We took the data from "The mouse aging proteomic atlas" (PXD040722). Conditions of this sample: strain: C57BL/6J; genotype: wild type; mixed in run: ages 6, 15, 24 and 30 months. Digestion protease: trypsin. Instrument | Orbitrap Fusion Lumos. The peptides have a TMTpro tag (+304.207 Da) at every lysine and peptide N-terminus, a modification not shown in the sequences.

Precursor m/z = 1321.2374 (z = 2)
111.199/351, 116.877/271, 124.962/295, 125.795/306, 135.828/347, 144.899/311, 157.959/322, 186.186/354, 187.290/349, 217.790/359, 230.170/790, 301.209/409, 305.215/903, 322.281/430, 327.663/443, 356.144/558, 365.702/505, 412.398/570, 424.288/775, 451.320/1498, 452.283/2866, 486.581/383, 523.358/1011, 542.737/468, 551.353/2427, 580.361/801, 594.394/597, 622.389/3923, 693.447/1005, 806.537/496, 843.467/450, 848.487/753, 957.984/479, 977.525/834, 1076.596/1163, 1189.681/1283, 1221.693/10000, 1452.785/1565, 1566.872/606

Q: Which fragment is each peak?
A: tag ion = 305.22; internal PEE = 356.14; a1 = 424.29; y1 = 451.32; b1 = 452.28; a2 = 523.36; b2 = 551.35; y2 = 580.36; a3 = 594.39; b3 = 622.39; y3 = 693.45; y4 = 806.54; b5 = 848.49; b6 = 977.53; b7 = 1076.60; b8 = 1189.68; y10 = 1452.79

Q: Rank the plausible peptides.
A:
1) FVAPEEVLPFTEGDILEK [0.99]

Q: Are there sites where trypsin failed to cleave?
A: No site was missed.